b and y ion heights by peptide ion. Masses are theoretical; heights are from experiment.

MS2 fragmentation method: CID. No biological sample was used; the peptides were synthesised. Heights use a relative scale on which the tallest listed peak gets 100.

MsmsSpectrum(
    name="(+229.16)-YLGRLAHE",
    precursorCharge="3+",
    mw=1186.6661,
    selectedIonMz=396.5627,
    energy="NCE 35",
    ms2=[(148.060,9,"y1+"),(285.119,2,"y2+"),(313.174,1,"y5++"),(341.685,1,"y6++"),(356.156,2,"y3+"),(360.224,7,"b4++"),(416.766,2,"b5++"),(452.284,24,"b6++"),(469.241,1,"y4+"),(506.318,14,"b2+"),(520.814,100,"b7++"),(903.561,1,"b6+")]
)

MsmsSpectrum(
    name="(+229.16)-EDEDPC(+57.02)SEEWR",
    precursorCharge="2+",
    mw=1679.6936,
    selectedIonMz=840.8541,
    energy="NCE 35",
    ms2=[(359.213,3,"b1+"),(361.198,9,"y2+"),(474.240,13,"b2+"),(490.241,3,"y3+"),(603.282,6,"b3+"),(604.238,1,"y9++"),(706.315,2,"y5+"),(718.309,98,"b4+"),(963.399,100,"y7+"),(975.393,2,"b6+"),(1062.425,1,"b7+"),(1078.426,3,"y8+"),(1191.467,4,"b8+"),(1207.468,6,"y9+"),(1320.510,9,"b9+"),(1322.495,2,"y10+"),(1506.589,2,"b10+")]
)

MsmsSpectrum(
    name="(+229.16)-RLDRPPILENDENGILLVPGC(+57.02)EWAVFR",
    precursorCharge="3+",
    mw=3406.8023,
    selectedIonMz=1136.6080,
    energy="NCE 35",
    ms2=[(386.271,3,"b1+"),(492.293,3,"y4+"),(499.355,3,"b2+"),(539.340,2,"b7++"),(561.263,3,"y9++"),(595.882,5,"b8++"),(614.382,39,"b3+"),(660.404,14,"b9++"),(678.372,14,"y5+"),(717.425,9,"b10++"),(770.483,18,"b4+"),(774.938,100,"b11++"),(780.424,3,"y13++"),(807.415,5,"y6+"),(808.935,3,"y14++"),(839.460,6,"b12++"),(865.956,3,"y15++"),(867.536,3,"b5+"),(896.481,6,"b13++"),(924.992,8,"b14++"),(930.477,5,"y16++"),(964.589,5,"b6+"),(967.445,14,"y7+"),(981.534,12,"b15++"),(987.991,5,"y17++"),(1024.467,11,"y8+"),(1038.076,14,"b16++"),(1045.012,5,"y18++"),(1077.673,14,"b7+"),(1094.618,55,"b17++"),(1109.533,29,"y19++"),(1121.520,67,"y9+"),(1144.152,11,"b18++"),(1166.076,3,"y20++"),(1190.757,3,"b8+"),(1192.679,6,"b19++"),(1220.588,20,"y10+"),(1222.618,5,"y21++"),(1271.144,3,"y22++"),(1301.205,5,"b21++"),(1319.800,18,"b9+"),(1333.672,15,"y11+"),(1365.726,20,"b22++"),(1397.721,74,"y24++"),(1433.843,5,"b10+"),(1446.756,18,"y12+"),(1455.234,5,"y25++"),(1458.766,3,"b23++"),(1494.284,3,"b24++"),(1511.776,11,"y26++"),(1543.818,8,"b25++"),(1548.870,5,"b11+"),(1559.840,5,"y13+"),(1616.862,17,"y14+"),(1730.905,11,"y15+"),(1859.947,30,"y16+"),(1974.974,3,"y17+")]
)

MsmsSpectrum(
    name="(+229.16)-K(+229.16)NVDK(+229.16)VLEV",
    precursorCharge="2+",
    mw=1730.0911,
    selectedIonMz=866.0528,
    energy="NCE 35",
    ms2=[(458.287,4,"b4++"),(572.842,1,"y8++"),(587.428,7,"b1+"),(636.916,26,"b5++"),(686.450,39,"b6++"),(701.471,4,"b2+"),(742.992,57,"b7++"),(800.539,6,"b3+"),(807.513,100,"b8++"),(816.539,84,"y5+"),(915.566,60,"b4+"),(931.566,4,"y6+"),(1030.635,2,"y7+"),(1144.677,6,"y8+")]
)

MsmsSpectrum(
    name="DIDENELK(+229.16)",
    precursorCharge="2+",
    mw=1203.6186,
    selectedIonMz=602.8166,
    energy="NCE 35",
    ms2=[(229.118,4,"b2+"),(344.145,9,"b3+"),(366.726,4,"y4++"),(376.276,100,"y1+"),(431.248,3,"y5++"),(473.188,16,"b4+"),(488.761,16,"y6++"),(489.360,69,"y2+"),(545.303,11,"y7++"),(587.231,53,"b5+"),(618.402,17,"y3+"),(716.273,36,"b6+"),(732.445,27,"y4+"),(829.357,26,"b7+"),(861.488,10,"y5+"),(976.515,11,"y6+"),(1089.599,3,"y7+")]
)

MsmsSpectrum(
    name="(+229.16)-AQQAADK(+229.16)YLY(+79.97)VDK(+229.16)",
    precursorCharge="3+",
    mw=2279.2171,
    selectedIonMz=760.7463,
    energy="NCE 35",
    ms2=[(301.207,3,"b1+"),(376.276,30,"y1+"),(429.266,5,"b2+"),(473.746,4,"y5++"),(491.303,5,"y2+"),(557.324,5,"b3+"),(586.345,15,"b7++"),(590.371,6,"y3+"),(628.362,6,"b4+"),(667.877,17,"b8++"),(699.399,8,"b5+"),(724.419,22,"b9++"),(733.907,100,"y7++"),(791.420,4,"y8++"),(814.426,43,"b6+"),(826.939,5,"y9++"),(833.401,7,"y4+"),(845.934,10,"b10++"),(862.457,6,"y10++"),(895.468,5,"b11++"),(946.485,11,"y5+"),(952.982,45,"b12++"),(990.516,1,"y12++"),(1109.548,7,"y6+"),(1171.684,1,"b7+")]
)

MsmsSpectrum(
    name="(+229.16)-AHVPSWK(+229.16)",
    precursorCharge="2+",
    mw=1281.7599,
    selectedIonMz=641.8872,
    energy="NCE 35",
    ms2=[(301.207,9,"b1+"),(376.276,7,"y1+"),(438.266,35,"b2+"),(491.787,1,"y6++"),(537.335,48,"b3+"),(562.355,5,"y2+"),(649.387,3,"y3+"),(746.440,100,"y4+"),(845.508,13,"y5+"),(907.499,2,"b6+"),(982.567,8,"y6+")]
)

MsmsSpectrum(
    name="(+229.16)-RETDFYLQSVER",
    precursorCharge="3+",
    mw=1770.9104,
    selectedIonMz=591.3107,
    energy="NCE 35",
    ms2=[(175.119,3,"y1+"),(193.639,1,"b1++"),(258.161,4,"b2++"),(304.162,1,"y2+"),(308.684,4,"b3++"),(366.198,100,"b4++"),(403.230,3,"y3+"),(439.732,10,"b5++"),(490.262,18,"y4+"),(521.264,25,"b6++"),(577.806,22,"b7++"),(616.362,1,"b3+"),(618.321,19,"y5+"),(641.835,19,"b8++"),(685.351,12,"b9++"),(731.405,17,"y6+"),(878.457,3,"b5+"),(894.468,5,"y7+"),(1041.536,33,"y8+"),(1154.604,2,"b7+")]
)

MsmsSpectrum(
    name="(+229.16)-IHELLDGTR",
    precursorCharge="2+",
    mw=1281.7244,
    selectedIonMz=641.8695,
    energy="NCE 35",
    ms2=[(333.188,80,"y3+"),(343.254,20,"b1+"),(361.724,7,"b4++"),(418.266,2,"b5++"),(448.215,3,"y4+"),(470.746,7,"y8++"),(475.779,5,"b6++"),(480.313,12,"b2+"),(504.290,2,"b7++"),(554.814,2,"b8++"),(561.299,4,"y5+"),(609.356,26,"b3+"),(674.383,21,"y6+"),(722.440,14,"b4+"),(803.426,11,"y7+"),(835.524,11,"b5+"),(940.485,38,"y8+"),(950.551,100,"b6+"),(1007.572,2,"b7+"),(1108.620,4,"b8+")]
)

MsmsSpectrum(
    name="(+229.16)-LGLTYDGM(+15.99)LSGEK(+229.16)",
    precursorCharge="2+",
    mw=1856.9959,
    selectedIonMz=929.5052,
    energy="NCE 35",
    ms2=[(343.254,8,"b1+"),(376.276,21,"y1+"),(400.276,10,"b2+"),(505.318,2,"y2+"),(513.360,20,"b3+"),(562.340,11,"y3+"),(614.407,15,"b4+"),(649.372,16,"y4+"),(762.456,8,"y5+"),(777.471,7,"b5+"),(892.498,100,"b6+"),(909.491,3,"y6+"),(949.519,8,"b7+"),(966.513,40,"y7+"),(1081.540,5,"y8+"),(1096.555,3,"b8+"),(1209.639,1,"b9+"),(1244.603,1,"y9+"),(1345.651,2,"y10+"),(1482.735,2,"b12+"),(1515.756,1,"y12+")]
)

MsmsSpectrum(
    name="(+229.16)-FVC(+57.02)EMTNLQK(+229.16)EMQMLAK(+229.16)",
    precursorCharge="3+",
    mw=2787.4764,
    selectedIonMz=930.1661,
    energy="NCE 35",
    ms2=[(376.276,56,"y1+"),(377.239,39,"b1+"),(447.313,46,"y2+"),(475.772,10,"y6++"),(476.307,29,"b2+"),(560.397,34,"y3+"),(636.338,22,"b3+"),(691.437,49,"y4+"),(718.922,49,"y8++"),(765.380,51,"b4+"),(782.951,37,"y9++"),(819.496,37,"y5+"),(839.493,66,"y10++"),(855.460,85,"b10++"),(896.421,59,"b5+"),(919.981,29,"b11++"),(947.039,34,"y12++"),(950.536,37,"y6+"),(985.501,71,"b12++"),(997.468,24,"b6+"),(1012.559,61,"y13++"),(1049.530,61,"b13++"),(1077.080,29,"y14++"),(1079.579,34,"y7+"),(1111.511,24,"b7+"),(1115.051,95,"b14++"),(1157.096,90,"y15++"),(1171.593,93,"b15++"),(1206.630,100,"y16++"),(1224.595,27,"b8+"),(1352.654,20,"b9+"),(1436.837,7,"y8+"),(1564.896,5,"y9+"),(1677.980,2,"y10+"),(1792.022,2,"y11+")]
)